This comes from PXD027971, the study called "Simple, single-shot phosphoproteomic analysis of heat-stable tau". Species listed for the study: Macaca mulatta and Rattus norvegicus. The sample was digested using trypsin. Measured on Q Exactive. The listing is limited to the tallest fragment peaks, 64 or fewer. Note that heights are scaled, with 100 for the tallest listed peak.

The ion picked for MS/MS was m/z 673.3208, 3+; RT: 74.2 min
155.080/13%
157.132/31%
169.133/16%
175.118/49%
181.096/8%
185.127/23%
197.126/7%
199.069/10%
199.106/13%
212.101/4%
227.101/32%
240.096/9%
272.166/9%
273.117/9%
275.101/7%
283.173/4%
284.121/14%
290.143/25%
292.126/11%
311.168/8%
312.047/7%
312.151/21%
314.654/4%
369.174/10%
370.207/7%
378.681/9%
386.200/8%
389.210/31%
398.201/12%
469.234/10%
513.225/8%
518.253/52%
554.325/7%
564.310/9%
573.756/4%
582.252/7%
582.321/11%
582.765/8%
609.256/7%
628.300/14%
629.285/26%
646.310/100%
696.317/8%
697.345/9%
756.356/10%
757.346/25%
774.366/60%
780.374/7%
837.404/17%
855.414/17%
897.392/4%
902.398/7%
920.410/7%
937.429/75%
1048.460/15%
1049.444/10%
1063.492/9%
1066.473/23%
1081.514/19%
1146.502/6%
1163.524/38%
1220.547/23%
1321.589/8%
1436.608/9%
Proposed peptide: LASGGPVDTGPEYQQEVDR (very high, 99%)
Modified residues: none; Mass error: +0.8 ppm; Matched intensity: 87%; Bonds covered: 14 of 18; Protein: ATP synthase peripheral stalk subunit F6, mitochondrial (Atp5pf, P21571); Organism: Rattus norvegicus; Neutral mass: 2016.941 Da; Residues the ladder does not order: L1-A2, S3-G5, P6-V7
Ion assignments:
155.080/13% (internal-GP)
157.132/31% (a_2)
169.133/16% (internal-PV-CO)
175.118/49% (y_1)
181.096/8% (?)
185.127/23% (b_2)
197.126/7% (internal-PV)
199.069/10% (?)
199.106/13% (internal-PE-CO)
212.101/4% (internal-GGP)
227.101/32% (internal-PE)
240.096/9% (?)
272.166/9% (?)
273.117/9% (y_2-NH3)
275.101/7% (?)
283.173/4% (?)
284.121/14% (internal-GPE)
290.143/25% (y_2)
292.126/11% (internal-YQ)
311.168/8% (b_4-H2O)
312.047/7% (?)
312.151/21% (internal-PVD)
314.654/4% (y_5-H2O^2+)
369.174/10% (internal-GPVD)
370.207/7% (?)
378.681/9% (y_6-H2O^2+)
386.200/8% (b_5)
389.210/31% (y_3)
398.201/12% (?)
469.234/10% (?)
513.225/8% (?)
518.253/52% (y_4)
554.325/7% (a_7)
564.310/9% (b_7-H2O)
573.756/4% (y_9-NH3^2+)
582.252/7% (?)
582.321/11% (b_7)
582.765/8% (?)
609.256/7% (?)
628.300/14% (y_5-H2O)
629.285/26% (y_5-NH3)
646.310/100% (y_5)
696.317/8% (?)
697.345/9% (b_8)
756.356/10% (y_6-H2O)
757.346/25% (y_6-NH3)
774.366/60% (y_6)
780.374/7% (?)
837.404/17% (b_10-H2O)
855.414/17% (b_10)
897.392/4% (?)
902.398/7% (?)
920.410/7% (y_7-NH3)
937.429/75% (y_7)
1048.460/15% (y_8-H2O)
1049.444/10% (y_8-NH3)
1063.492/9% (b_12-H2O)
1066.473/23% (y_8)
1081.514/19% (b_12)
1146.502/6% (y_9-NH3)
1163.524/38% (y_9)
1220.547/23% (y_10)
1321.589/8% (y_11)
1436.608/9% (y_12)